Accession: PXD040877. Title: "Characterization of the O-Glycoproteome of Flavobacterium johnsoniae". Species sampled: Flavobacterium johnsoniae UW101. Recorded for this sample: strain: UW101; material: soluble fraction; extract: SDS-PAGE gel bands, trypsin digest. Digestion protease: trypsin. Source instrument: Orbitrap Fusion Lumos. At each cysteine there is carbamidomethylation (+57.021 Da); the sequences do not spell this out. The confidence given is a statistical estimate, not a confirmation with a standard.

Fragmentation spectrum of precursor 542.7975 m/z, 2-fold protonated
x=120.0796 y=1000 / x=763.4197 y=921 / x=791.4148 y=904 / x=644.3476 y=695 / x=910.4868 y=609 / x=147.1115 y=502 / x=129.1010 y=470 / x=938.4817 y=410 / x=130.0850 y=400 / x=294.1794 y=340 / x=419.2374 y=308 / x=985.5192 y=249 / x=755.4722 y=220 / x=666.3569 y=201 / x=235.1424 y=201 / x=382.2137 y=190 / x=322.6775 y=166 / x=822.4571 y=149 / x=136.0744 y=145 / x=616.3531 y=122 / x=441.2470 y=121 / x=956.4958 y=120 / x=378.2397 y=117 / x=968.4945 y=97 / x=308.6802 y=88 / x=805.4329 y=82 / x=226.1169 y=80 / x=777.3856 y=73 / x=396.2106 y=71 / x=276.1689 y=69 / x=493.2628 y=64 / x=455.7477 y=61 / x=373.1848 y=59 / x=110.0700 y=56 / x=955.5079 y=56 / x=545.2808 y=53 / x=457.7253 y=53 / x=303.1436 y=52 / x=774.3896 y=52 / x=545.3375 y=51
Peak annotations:
m/z 120.0796: imm F
m/z 129.1010: y1-H2O+
m/z 130.0850: y1-NH3+
m/z 136.0744: imm Y
m/z 147.1115: y1+
m/z 226.1169: internal PQ
m/z 235.1424: a2+
m/z 276.1689: y2-H2O+
m/z 294.1794: y2+
m/z 322.6775: b5++
m/z 373.1848: internal PQF
m/z 396.2106: b6++
m/z 419.2374: b3+
m/z 441.2470: y3+
m/z 493.2628: y7++
m/z 545.2808: internal YRPQ
m/z 616.3531: a5+
m/z 644.3476: b5+
m/z 666.3569: y5+
m/z 763.4197: a6+
m/z 774.3896: b6-NH3+
m/z 791.4148: b6+
m/z 805.4329: y6-NH3+
m/z 822.4571: y6+
m/z 910.4868: a7+
m/z 938.4817: b7+
m/z 968.4945: y7-NH3+
m/z 985.5192: y7+
Potential peptides: {"VYRPQFFK": 0.99}
Modifications: none | Matched intensity: 88% | Protein match: Uncharacterized protein (Fjoh_4931, A5FA37) | Species: Flavobacterium johnsoniae | Order not fixed by the main ion series: P4-Q5